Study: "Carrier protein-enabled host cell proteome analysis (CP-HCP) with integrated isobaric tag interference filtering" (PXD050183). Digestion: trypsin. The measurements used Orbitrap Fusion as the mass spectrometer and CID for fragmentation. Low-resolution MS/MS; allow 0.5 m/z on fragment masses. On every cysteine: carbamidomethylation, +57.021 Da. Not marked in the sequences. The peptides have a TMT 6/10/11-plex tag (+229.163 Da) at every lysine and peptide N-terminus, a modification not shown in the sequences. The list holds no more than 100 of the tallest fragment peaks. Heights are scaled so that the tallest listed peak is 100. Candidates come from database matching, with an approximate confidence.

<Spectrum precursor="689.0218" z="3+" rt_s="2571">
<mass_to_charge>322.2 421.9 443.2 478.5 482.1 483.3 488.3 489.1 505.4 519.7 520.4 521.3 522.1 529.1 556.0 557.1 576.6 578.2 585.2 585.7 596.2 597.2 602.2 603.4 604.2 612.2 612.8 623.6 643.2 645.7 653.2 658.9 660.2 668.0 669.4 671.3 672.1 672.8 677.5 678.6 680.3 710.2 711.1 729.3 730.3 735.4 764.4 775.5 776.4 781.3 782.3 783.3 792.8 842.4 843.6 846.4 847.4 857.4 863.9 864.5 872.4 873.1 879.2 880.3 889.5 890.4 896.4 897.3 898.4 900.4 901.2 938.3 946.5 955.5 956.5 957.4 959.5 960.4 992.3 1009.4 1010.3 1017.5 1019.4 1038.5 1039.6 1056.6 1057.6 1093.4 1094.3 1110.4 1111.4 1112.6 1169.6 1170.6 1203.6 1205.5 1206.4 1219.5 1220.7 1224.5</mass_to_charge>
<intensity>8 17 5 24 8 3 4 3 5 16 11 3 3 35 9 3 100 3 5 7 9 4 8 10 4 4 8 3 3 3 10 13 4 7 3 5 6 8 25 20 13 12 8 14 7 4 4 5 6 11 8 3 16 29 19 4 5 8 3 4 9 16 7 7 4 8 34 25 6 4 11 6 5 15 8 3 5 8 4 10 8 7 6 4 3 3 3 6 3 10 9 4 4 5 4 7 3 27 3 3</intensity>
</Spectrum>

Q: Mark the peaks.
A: y2 (322.2), y3 (482.1), y4 (596.2), y5 (710.2), y6 (781.3), y7 (896.4), y8 (1009.4), y9 (1110.4), y9++ (556.0), y16++ (890.4), b6 (729.3), b7 (842.4), b7++ (421.9), b8 (955.5), b8++ (478.5), b9 (1056.6), b9++ (529.1), b10 (1169.6), b14++ (792.8), b15++ (872.4), y4-H2O (578.2), y10-H2O++ (603.4), b9-H2O++ (519.7), b10-H2O++ (576.6), y3 isotope (483.3), y4 isotope (597.2), b6 isotope (730.3), y7 isotope (897.3), b8 isotope (956.5), y8 isotope (1010.3), y9 isotope (1111.4)

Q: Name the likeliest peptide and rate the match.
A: GQDAAGIITIDANNCFR
Certainty: high, 99%

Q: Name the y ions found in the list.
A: y2, y3, y4, y5, y6, y7, y8, y9 and y16.

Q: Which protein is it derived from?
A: Amidophosphoribosyltransferase (purF, P0AG16), residues 28 to 44.